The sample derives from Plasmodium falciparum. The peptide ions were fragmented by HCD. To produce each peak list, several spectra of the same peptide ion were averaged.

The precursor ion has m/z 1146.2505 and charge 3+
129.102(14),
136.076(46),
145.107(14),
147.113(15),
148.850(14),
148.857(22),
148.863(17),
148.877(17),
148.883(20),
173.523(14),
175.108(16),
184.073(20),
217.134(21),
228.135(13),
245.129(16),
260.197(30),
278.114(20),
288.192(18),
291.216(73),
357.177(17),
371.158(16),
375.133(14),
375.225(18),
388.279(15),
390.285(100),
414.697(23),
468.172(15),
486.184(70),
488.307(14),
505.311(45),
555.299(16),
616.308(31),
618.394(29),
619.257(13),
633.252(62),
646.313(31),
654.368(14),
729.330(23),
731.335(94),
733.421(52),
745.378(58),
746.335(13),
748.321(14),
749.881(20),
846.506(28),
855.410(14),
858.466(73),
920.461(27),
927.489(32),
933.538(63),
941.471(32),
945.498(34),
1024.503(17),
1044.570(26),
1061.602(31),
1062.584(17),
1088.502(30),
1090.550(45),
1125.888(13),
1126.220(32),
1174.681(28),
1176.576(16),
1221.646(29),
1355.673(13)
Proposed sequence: (itraq4)-LNNC(cam)VLSYINYNNLEYMLQSLDIDVK(itraq4), 0.99
Modified residues: an iTRAQ 4-plex tag on the N-terminus, carbamidomethylation on C4 and an iTRAQ 4-plex tag on K26
Molecular formula: C147[13C]6H242N36[15N]2O47S2
Intensity explained: 50%
Order not shown by the fragments: L1-C4, Y8-I9, N10-M17
Fragment assignments: 136.076 [Y immonium]; 145.107 [tag ion]; 217.134 [internal ML-CO]; 228.135 [internal IN]; 245.129 [internal ML]; 278.114 [internal NY]; 291.216 [y1]; 357.177 [internal NLE]; 390.285 [y2]; 505.311 [y3]; 618.394 [y4]; 646.313 [b4]; 733.421 [y5]; 745.378 [b5]; 846.506 [y6]; 858.466 [b6]; 927.489 [b7-H2O]; 933.538 [y7]; 945.498 [b7]; 1044.570 [y8-NH3]; 1061.602 [y8]; 1090.550 [b8-H2O]; 1174.681 [y9]; 1221.646 [b9]